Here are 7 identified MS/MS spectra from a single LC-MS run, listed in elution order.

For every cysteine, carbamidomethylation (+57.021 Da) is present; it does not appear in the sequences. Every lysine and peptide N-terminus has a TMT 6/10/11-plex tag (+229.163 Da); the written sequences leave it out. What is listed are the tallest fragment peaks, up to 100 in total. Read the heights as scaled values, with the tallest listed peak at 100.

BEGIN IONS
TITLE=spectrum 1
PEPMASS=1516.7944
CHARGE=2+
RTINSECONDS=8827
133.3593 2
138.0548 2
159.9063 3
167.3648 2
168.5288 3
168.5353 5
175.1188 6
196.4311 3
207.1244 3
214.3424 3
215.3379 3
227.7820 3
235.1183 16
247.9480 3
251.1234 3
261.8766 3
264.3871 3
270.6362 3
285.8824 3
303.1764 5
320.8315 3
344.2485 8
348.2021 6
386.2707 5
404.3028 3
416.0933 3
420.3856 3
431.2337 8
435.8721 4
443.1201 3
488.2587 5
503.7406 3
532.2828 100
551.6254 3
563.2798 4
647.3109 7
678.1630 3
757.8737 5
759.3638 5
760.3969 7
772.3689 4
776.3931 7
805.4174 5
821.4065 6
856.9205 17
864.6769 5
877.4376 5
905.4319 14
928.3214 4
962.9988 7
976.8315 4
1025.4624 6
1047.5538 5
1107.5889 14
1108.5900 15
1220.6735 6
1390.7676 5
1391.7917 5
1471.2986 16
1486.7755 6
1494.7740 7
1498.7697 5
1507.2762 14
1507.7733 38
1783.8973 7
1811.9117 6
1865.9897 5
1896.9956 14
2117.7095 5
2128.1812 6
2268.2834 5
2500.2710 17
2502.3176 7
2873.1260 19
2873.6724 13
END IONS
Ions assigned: y1 +R 175.12, y3 +AG 303.18, y5 +GA 431.23, y6 +T 532.28, y7 +D 647.31, y8 +L 760.40, y11 +PHI 1107.59, y12 +L 1220.67, y14 +AV 1390.77, b1 +R 386.27, b4 +TCE 776.39, b5 +E 905.43, b12²⁺ 856.92, b13 +V 1811.91, b14²⁺ +L 963.00, b19 2500.27, b4-NH3 759.36, b6-NH3 1025.46, a5 877.44, precursor-H2O²⁺ 1507.28, precursor-NH3²⁺ 1507.77, int. PH-CO 207.12, int. PH 235.12, int. LPH 348.20, y11 isotope 1108.59
Candidate: RTCEEHQLCVVAVLPHILDTGAAGR selected as M+1 (99%)
Mods: only the fixed ones; Matched intensity: 58%; Protein match: Protein disulfide-isomerase A6 (PDIA6, Q15084); Stretches of unproven order: T2-E4, H6-V11, P15-I17, G21-A22, A23-G24

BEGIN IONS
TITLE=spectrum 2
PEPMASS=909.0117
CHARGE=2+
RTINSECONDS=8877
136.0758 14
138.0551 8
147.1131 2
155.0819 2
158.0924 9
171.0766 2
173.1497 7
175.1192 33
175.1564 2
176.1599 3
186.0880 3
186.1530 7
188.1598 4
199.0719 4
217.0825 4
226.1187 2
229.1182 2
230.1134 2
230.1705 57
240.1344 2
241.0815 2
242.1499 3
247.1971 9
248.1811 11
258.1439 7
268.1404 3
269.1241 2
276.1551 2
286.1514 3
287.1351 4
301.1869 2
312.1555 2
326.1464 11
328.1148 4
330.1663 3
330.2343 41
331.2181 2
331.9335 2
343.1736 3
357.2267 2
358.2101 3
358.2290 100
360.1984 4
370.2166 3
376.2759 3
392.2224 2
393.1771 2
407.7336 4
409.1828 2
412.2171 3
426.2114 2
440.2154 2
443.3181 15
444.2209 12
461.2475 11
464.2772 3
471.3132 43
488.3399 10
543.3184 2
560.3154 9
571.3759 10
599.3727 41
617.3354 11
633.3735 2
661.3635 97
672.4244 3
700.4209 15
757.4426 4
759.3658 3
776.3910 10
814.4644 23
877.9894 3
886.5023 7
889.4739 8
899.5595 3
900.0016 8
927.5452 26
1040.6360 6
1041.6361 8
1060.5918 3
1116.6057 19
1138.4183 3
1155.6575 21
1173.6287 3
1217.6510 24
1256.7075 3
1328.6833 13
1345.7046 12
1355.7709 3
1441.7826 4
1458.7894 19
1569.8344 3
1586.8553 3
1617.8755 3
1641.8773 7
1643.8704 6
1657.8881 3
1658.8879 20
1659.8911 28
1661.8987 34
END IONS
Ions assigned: y1 +R 175.12, y3 +GQ 360.20, y4 +T 461.25, y5 +V 560.32, y6 +T 661.36, y7 +D 776.39, y8 +I 889.47, y11 +GGI 1116.61, y12 +T 1217.65, y13 +Q 1345.70, y14 +L 1458.79, b1 +Q 358.23, b2 +L 471.31, b3 +Q 599.37, b4 +T 700.42, b5 +G 757.44, b6 +G 814.46, b7 +I 927.55, b8 +I 1040.64, b9 +D 1155.66, b10 +T 1256.71, b11 +V 1355.77, y1-NH3 158.09, y2-NH3 286.15, y3-NH3 343.17, y4-NH3 444.22, y7-NH3 759.37, y13-NH3 1328.68, a1 330.23, a2 443.32, a3 571.38, a4 672.42, precursor-NH3²⁺ 900.00, int. GQ 186.09, int. DT-H2O 199.07, int. DT 217.08, int. ID 229.12, int. QT 230.11, int. VTG-H2O 240.13, int. LQ 242.15, int. VTG 258.14, int. QTG-H2O 269.12, int. QTG 287.14, int. IDT-H2O 312.16, int. IDT 330.17, intact tag 230.17, b8 isotope 1041.64
Candidate: QLQTGGIIDTVTGQR selected as M+1 (99%)
Mods: only the fixed ones; Matched intensity: 72%; Protein match: Microtubule-actin cross-linking factor 1, isoforms 1/2/3/4/5 (MACF1, Q9UPN3); Stretches of unproven order: G13-Q14

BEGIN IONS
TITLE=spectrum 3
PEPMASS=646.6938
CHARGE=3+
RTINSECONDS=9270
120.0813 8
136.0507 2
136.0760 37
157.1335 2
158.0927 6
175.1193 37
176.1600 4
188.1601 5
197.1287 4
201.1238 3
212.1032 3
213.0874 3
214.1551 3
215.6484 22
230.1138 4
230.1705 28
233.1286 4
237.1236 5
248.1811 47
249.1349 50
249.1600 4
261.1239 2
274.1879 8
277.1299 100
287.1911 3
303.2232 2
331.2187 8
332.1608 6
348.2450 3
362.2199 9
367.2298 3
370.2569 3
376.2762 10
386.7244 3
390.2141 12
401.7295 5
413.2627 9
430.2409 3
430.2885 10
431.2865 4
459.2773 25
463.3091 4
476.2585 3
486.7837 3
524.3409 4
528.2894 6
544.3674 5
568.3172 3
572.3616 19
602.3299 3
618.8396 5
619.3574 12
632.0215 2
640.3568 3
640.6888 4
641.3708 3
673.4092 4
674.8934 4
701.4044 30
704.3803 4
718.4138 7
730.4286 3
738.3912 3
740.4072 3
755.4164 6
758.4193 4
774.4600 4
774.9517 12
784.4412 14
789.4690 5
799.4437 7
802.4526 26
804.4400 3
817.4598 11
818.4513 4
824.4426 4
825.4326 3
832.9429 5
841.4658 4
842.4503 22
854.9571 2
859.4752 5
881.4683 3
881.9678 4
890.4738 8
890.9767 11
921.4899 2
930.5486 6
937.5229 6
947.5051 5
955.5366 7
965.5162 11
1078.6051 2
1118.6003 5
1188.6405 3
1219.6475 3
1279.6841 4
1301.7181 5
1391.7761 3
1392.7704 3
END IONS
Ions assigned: y1 +R 175.12, y2 +V 274.19, y3 +R 430.29, y3²⁺ 215.65, y6²⁺ +NLD 386.72, y7 +S 859.48, y7²⁺ 430.24, y8²⁺ +I 486.78, y9²⁺ +Y 568.32, y10²⁺ +T 618.84, b1 +T 331.22, b2 +Q 459.28, b3 +L 572.36, b4 +E 701.40, b5 +T 802.45, b6 +Y 965.52, b7 +I 1078.61, b9 +SN 1279.68, b10 +L 1392.77, y1-NH3 158.09, y3-NH3 413.26, y4-NH3 528.29, y5-NH3 641.37, y6-NH3 755.42, y7-H2O 841.47, y7-NH3 842.45, y8-NH3 955.54, y9-NH3 1118.60, y10-NH3 1219.65, b5-H2O 784.44, b6-H2O 947.51, a1 303.22, a2 431.29, a3 544.37, a4 673.41, a5 774.46, a6 937.52, precursor-H2O³⁺ 640.36, precursor-NH3³⁺ 640.69, int. IS 201.12, imm(Y) 136.08, intact tag 230.17
Candidate: TQLETYISNLDRVR selected as M+1 (99%)
Mods: only the fixed ones; Matched intensity: 47%; Protein match: Polypeptide N-acetylgalactosaminyltransferase 4 (GALNT4, Q8N4A0); Stretches of unproven order: none

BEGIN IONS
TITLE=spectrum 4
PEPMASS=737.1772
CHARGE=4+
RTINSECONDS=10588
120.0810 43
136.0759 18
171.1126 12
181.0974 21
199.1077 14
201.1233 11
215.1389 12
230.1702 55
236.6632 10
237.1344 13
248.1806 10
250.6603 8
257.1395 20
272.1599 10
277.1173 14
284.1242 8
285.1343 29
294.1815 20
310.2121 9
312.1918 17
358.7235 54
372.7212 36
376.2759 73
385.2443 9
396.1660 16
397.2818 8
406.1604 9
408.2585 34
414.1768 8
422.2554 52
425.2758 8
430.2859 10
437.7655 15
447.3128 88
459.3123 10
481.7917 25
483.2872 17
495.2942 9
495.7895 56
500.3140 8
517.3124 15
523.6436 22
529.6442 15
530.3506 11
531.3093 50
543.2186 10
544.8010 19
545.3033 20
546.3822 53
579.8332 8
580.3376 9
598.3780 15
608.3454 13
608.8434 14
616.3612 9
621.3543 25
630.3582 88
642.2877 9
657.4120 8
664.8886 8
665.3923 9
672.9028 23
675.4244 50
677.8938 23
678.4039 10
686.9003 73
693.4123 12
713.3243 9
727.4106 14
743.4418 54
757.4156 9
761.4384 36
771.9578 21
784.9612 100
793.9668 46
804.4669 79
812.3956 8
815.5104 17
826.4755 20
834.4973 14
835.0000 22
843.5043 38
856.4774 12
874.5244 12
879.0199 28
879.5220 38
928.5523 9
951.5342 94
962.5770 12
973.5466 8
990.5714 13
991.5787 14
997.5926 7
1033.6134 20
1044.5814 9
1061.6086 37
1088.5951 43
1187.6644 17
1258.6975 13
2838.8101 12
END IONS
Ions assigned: y1 +K 376.28, y2 +A 447.31, y3 +V 546.38, y4 +E 675.42, y5 +E 804.47, y6 +F 951.53, y7 +H 1088.60, y7²⁺ 544.80, y8 +V 1187.66, y9 +A 1258.70, b2 +RN 500.31, b2²⁺ 250.66, b4²⁺ +PF 372.72, b5 +V 843.50, b5²⁺ 422.26, b6 +F 990.57, b6²⁺ 495.79, b7 +A 1061.61, b7²⁺ 531.31, b8²⁺ +P 579.83, b9²⁺ +T 630.36, b10²⁺ +L 686.90, b11²⁺ +L 743.44, b12²⁺ +T 793.97, b14²⁺ +VA 879.02, b15²⁺ +V 928.55, y2-NH3 430.29, y4-H2O 657.41, b2-NH3 483.29, b3-NH3 580.34, b4-NH3 727.41, b5-NH3 826.48, b6-NH3 973.55, b7-NH3 1044.58, b9-H2O²⁺ 621.35, b10-H2O²⁺ 677.89, b12-H2O²⁺ 784.96, b13-H2O²⁺ 834.50, a5 815.51, a6 962.58, a7 1033.61, int. VA 171.11, int. PT-H2O 181.10, int. PT 199.11, int. TV 201.12, int. TL 215.14, int. VH 237.13, int. HF-CO 257.14, int. TVA 272.16, int. FE 277.12, int. HF 285.13, int. PTL-H2O 294.18, int. PTL 312.19, int. LTVA 385.24, int. HFE-H2O 396.17, int. FEE 406.16, int. HFE 414.18, int. PTLL 425.28, int. HFEE 543.22, imm(F) 120.08, intact tag 230.17, y7²⁺ isotope 545.30, b13-H2O²⁺ isotope 835.00, b14²⁺ isotope 879.52, b6 isotope 991.58
Candidate: RNPFVFAPTLLTVAVHFEEVAK selected as M+2 (99%)
Mods: only the fixed ones; Matched intensity: 78%; Protein match: Afamin (AFM, P43652); Stretches of unproven order: R1-N2, P3-F4

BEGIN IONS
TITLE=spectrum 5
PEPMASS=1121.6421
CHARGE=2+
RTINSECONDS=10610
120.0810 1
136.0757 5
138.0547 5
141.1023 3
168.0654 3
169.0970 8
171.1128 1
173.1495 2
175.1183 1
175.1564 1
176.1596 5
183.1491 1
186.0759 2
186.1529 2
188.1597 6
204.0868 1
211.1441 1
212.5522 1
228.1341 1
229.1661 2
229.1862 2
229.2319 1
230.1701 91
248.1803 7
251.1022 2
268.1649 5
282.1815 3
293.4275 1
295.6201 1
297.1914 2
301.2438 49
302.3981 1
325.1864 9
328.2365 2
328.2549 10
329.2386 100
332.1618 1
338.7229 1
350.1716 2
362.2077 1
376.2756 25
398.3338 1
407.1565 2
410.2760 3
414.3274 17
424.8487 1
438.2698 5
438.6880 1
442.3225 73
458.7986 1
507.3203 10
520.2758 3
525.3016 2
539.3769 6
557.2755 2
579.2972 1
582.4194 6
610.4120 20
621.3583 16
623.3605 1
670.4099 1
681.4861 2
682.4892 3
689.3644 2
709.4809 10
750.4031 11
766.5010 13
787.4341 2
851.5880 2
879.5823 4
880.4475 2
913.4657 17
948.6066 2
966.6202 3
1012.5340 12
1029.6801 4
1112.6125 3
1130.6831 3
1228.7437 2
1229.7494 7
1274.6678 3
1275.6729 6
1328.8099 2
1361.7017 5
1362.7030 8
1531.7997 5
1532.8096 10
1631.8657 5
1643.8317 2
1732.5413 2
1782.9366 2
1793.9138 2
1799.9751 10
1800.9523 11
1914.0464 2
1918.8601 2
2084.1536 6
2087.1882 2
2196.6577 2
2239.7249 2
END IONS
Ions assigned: y1 +K 376.28, y2 +M 507.32, y3 +N 621.36, y4 +E 750.40, y5 +Y 913.47, y6 +V 1012.53, y8 +YV 1274.67, y9 +S 1361.70, y11 +GI 1531.80, b1 +V 329.24, b2 +L 442.32, b3 +P 539.38, b4 +A 610.41, b5 +V 709.48, b6 +G 766.50, b7 +I 879.58, b8 +S 966.62, b10 +YV 1228.74, b8-H2O 948.61, a1 301.24, a2 414.33, a4 582.42, a5 681.49, a7 851.59, int. PA-CO 141.10, int. PA 169.10, int. AV 171.11, int. LP-CO 183.15, int. LP 211.14, int. AVG 228.13, int. SY 251.10, int. PAV 268.16, int. LPA 282.18, int. PAVG 325.19, int. SYV-H2O 332.16, int. SYV 350.17, int. YVV 362.21, int. YEN 407.16, int. PAVGI 438.27, int. PAVGIS 525.30, imm(Y) 136.08, intact tag 230.17, a5 isotope 682.49, b10 isotope 1229.75, y8 isotope 1275.67, y9 isotope 1362.70, y11 isotope 1532.81
Candidate: VLPAVGISYVVYENMK selected as M+2 (99%)
Mods: only the fixed ones; Matched intensity: 80%; Protein match: Mitochondrial adenyl nucleotide antiporter SLC25A24 (SLC25A24, Q6NUK1); Stretches of unproven order: Y9-V10

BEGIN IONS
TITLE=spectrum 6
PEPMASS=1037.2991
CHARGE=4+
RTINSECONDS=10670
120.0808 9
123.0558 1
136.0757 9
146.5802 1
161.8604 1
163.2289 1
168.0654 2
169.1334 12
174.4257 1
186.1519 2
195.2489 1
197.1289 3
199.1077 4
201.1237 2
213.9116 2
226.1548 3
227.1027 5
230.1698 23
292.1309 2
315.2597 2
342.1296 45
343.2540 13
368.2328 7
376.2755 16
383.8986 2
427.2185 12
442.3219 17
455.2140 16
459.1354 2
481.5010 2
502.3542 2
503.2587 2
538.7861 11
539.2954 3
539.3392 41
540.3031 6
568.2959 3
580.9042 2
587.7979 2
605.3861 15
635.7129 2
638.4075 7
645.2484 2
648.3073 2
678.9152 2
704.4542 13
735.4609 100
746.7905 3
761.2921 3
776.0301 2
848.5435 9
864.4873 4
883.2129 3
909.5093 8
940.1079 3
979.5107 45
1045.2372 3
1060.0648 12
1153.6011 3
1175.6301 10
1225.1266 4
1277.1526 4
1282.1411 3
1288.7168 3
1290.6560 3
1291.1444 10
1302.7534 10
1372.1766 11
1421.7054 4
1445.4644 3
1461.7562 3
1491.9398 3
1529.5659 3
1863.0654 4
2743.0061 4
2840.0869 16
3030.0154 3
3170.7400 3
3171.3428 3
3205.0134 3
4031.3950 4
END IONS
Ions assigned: y1 +K 376.28, y2 +Y 539.34, y3 +V 638.41, y4 +P 735.46, y4²⁺ 368.23, y5 +L 848.54, y9 1302.75, b1 +L 343.25, b2 +V 442.32, b3 +Y 605.39, b4 +V 704.45, b5 +C 864.49, b6 +D 979.51, b8 +PV 1175.63, b9 +L 1288.72, b12²⁺ +GDK 909.51, b14²⁺ +WD 1060.06, b18²⁺ 1225.13, b19²⁺ +M 1290.66, b20²⁺ +Y 1372.18, b21²⁺ +V 1421.71, b19-NH3²⁺ 1282.14, a1 315.26, int. PV-CO 169.13, int. PV 197.13, int. PE-CO 199.11, int. PE 227.10, int. PED 342.13, int. PEDL 455.21, int. PEDLL 568.30, imm(Y) 136.08, intact tag 230.17
Candidate: LVYVCDPVLGDKWDGEGSMYVPEDLLPVYK selected as M+2 (99%)
Mods: only the fixed ones; Matched intensity: 74%; Protein match: Pyridoxal kinase (PDXK, O00764); Stretches of unproven order: P7-V8, G10-K12, W13-D14, G15-S18, P22-L25

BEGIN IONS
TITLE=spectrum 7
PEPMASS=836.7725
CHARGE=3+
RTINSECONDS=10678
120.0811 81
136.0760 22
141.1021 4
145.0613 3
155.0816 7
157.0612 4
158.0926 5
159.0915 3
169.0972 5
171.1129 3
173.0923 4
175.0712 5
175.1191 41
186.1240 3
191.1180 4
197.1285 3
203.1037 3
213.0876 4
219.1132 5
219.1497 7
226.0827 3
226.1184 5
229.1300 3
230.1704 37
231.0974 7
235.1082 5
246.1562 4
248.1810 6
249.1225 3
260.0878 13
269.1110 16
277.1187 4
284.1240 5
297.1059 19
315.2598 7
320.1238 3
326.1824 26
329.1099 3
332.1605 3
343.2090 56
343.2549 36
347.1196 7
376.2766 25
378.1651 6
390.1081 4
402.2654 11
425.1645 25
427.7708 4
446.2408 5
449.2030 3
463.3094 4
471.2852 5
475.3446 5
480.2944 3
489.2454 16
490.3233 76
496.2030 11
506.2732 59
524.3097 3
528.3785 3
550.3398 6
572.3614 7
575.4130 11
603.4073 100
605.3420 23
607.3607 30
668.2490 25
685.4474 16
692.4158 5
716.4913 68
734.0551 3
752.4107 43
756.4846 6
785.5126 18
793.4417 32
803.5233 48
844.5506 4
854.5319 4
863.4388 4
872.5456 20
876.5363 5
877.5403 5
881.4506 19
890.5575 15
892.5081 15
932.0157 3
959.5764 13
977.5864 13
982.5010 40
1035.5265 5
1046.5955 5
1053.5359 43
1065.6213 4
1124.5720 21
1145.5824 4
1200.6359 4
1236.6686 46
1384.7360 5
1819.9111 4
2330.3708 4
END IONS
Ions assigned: y1 +R 175.12, y2 +A 246.16, y3 +P 343.21, y4 +Y 506.27, y5 +V 605.34, y6 +F 752.41, y7 +E 881.45, y8 +T 982.50, y9 +A 1053.54, y10 +A 1124.57, b1 +L 343.25, b2 +F 490.32, b3 +I 603.41, b4 +L 716.49, b5 +S 803.52, b6 +S 890.56, b7 +S 977.59, b10 +SGD 1236.67, y1-NH3 158.09, y2-NH3 229.13, y3-NH3 326.18, y4-NH3 489.25, y7-H2O 863.44, y9-H2O 1035.53, b5-H2O 785.51, b6-H2O 872.55, b7-H2O 959.58, a1 315.26, a3 575.41, int. PA-CO 141.10, int. SG 145.06, int. AT-H2O 155.08, int. SS-H2O 157.06, int. PA 169.10, int. AT 173.09, int. SS 175.07, int. FA-CO 191.12, int. TE-CO 203.10, int. TE-H2O 213.09, int. FA 219.11, int. TE 231.10, int. EF-CO 249.12, int. SGD 260.09, int. EF 277.12, int. GDF 320.12, int. YPA 332.16, int. SSGD 347.12, int. TEF 378.17, int. ATEF 449.20, imm(F) 120.08, imm(Y) 136.08, intact tag 230.17
Candidate: LFILSSSSGDFAATEFVYPAR selected as M+1 (99%)
Mods: only the fixed ones; Matched intensity: 74%; Protein match: Supervillin (SVIL, O95425); Stretches of unproven order: S8-D10

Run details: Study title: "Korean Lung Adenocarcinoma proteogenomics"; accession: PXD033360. Sample organism: Homo sapiens. Conditions of this sample: material: lung tissue; clinical group: never-smoker lung adenocarcinoma without EGFR or ALK alteration; extract: tryptic peptides, high-pH reversed-phase fraction, global proteome; fraction: 24. Peptides were produced with trypsin as the protease. Measured on Q Exactive (HCD).